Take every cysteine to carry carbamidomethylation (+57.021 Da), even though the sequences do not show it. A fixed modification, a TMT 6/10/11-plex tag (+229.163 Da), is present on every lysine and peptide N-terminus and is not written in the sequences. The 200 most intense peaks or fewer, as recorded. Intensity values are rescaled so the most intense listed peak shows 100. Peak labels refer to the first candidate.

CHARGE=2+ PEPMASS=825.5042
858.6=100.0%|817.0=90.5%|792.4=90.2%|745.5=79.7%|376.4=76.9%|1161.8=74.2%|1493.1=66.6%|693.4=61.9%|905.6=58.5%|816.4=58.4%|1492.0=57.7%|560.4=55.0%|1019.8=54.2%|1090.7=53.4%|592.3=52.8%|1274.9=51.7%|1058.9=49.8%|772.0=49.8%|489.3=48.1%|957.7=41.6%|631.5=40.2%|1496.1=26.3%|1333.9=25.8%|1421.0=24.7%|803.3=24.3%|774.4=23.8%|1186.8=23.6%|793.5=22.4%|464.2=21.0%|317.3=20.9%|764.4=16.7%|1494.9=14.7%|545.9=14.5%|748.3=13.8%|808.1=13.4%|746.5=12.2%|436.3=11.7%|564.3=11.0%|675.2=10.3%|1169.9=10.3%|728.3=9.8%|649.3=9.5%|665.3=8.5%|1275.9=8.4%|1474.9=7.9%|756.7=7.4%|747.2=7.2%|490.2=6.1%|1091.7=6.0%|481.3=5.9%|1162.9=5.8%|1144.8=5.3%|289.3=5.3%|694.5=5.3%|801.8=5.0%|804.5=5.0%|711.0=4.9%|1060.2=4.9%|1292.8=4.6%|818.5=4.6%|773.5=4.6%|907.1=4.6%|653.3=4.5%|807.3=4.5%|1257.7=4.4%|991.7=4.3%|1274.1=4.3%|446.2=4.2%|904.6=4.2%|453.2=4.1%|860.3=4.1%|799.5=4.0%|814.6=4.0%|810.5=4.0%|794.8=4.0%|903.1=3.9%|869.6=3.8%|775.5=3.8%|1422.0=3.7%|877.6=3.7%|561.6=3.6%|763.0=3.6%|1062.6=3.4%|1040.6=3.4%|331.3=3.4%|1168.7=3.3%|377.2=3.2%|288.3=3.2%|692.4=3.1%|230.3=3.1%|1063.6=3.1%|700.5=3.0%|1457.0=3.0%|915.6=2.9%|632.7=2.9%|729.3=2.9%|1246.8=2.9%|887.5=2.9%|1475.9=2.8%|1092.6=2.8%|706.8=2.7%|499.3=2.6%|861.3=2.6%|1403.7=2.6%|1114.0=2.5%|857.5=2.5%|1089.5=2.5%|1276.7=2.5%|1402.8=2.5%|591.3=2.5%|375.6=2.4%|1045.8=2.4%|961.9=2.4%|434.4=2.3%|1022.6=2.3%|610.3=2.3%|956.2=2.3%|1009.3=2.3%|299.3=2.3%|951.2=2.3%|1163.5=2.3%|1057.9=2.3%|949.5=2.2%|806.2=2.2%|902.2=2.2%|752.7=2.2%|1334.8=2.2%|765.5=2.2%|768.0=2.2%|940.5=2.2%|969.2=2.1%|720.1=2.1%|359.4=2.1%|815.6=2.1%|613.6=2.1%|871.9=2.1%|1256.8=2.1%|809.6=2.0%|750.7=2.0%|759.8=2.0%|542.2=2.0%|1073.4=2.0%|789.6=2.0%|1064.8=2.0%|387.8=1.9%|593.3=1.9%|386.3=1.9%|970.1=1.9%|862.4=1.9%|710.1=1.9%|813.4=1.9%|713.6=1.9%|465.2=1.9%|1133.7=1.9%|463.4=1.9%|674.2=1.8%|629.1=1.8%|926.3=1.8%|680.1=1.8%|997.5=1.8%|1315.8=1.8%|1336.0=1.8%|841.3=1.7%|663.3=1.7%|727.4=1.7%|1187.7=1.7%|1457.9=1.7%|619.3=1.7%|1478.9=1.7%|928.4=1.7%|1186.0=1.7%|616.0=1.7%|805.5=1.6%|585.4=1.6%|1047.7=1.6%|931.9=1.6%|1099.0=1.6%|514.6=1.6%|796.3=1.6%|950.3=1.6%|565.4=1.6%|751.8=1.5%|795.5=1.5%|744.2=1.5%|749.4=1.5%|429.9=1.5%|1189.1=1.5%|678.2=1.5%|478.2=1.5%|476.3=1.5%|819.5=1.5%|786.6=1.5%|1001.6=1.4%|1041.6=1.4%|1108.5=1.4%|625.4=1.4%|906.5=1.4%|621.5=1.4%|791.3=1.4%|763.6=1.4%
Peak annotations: 376.4 = y1; 489.3 = y2; 560.4 = y3; 631.5 = y4; 745.5 = y5; 858.6 = y6; 957.7 = y7; 1058.9 = y8; 1186.8 = y9; 1333.9 = y10; 317.3 = b1; 464.2 = b2; 592.3 = b3; 693.4 = b4; 792.4 = b5; 905.6 = b6; 1019.8 = b7; 1090.7 = b8; 1161.8 = b9; 1274.9 = b10; 1040.6 = y8-18; 1168.7 = y9-18; 1169.9 = y9-17; 675.2 = b4-18; 774.4 = b5-18; 887.5 = b6-18; 1256.8 = b10-18; 1257.7 = b10-17; 289.3 = a1; 436.3 = a2; 564.3 = a3; 665.3 = a4; 764.4 = a5; 816.4 = precursor-18^2+; 465.2 = b2 13C; 490.2 = y2 13C; 561.6 = y3 13C; 593.3 = b3 13C; 694.5 = b4 13C; 746.5 = y5 13C; 793.5 = b5 13C; 906.5 = b6 13C; 1041.6 = y8-18 13C; 1091.7 = b8 13C; 1162.9 = b9 13C; 1187.7 = y9 13C; 1275.9 = b10 13C; 1334.8 = y10 13C
Putative peptide: SFQTVLNAAIK
Confidence: confident, 99%
Also possible: none
Chemical formula: C70[13C]8H130N16[15N]2O20
Error: +1.2 ppm
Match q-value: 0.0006
Organism: Paratrimastix pyriformis

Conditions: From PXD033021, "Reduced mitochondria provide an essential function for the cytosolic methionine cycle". Derived from Paratrimastix pyriformis. Sample conditions: material: cells; tmt channels: differential centrifugation subcellular fractions (LOPIT). The protease used was trypsin. MS/MS on Orbitrap Fusion, fragmentation by CID. The fragment scans are low resolution (about ±0.5 m/z).